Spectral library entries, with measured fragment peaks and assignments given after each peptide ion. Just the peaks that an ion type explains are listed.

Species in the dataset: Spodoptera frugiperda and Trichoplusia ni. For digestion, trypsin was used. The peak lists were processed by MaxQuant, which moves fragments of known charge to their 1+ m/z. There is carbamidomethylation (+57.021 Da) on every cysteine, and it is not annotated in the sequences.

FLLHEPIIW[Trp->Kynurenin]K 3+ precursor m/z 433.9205
1. 110.072 | 22 (imm(H))
2. 120.081 | 100 (imm(F))
3. 129.102 | 10 (y1-H2O+)
4. 130.086 | 7 (y1-NH3+)
5. 147.113 | 10 (y1+)
6. 233.165 | 15 (a2+)
7. 319.176 | 6 (y2-H2O+)
8. 337.186 | 14 (y2+)
9. 364.234 | 5 (int(LLH))
10. 380.193 | 10 (int(LHE))
11. 450.273 | 10 (y3+)
12. 660.408 | 19 (y5+)
13. 771.440 | 6 (y6-H2O+)
14. 926.510 | 12 (y7+)
Match probability: 90%

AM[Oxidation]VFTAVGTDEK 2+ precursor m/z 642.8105
1. 120.081 | 32 (imm(F))
2. 129.102 | 13 (y1-H2O+)
3. 130.086 | 7 (y1-NH3+)
4. 147.113 | 12 (y1+)
5. 155.082 | 16 (b2-CH4SO+)
6. 219.080 | 100 (b2+)
7. 254.150 | 7 (b3-CH4SO+)
8. 258.145 | 15 (y2-H2O+)
9. 276.156 | 18 (y2+)
10. 318.149 | 29 (b3+)
11. 373.171 | 7 (y3-H2O+)
12. 391.183 | 9 (y3+)
13. 401.220 | 6 (b4-CH4SO+)
14. 419.231 | 6 (int(VFTA))
15. 492.230 | 9 (y4+)
16. 531.240 | 8 (y5-H2O+)
17. 549.251 | 39 (y5+)
18. 648.320 | 24 (y6+)
19. 719.356 | 20 (y7+)
20. 820.404 | 29 (y8+)
21. 949.463 | 7 (y9-H2O+)
22. 967.473 | 31 (y9+)
23. 1048.533 | 4 (y10-H2O+)
24. 1066.542 | 22 (y10+)
Match probability: 99%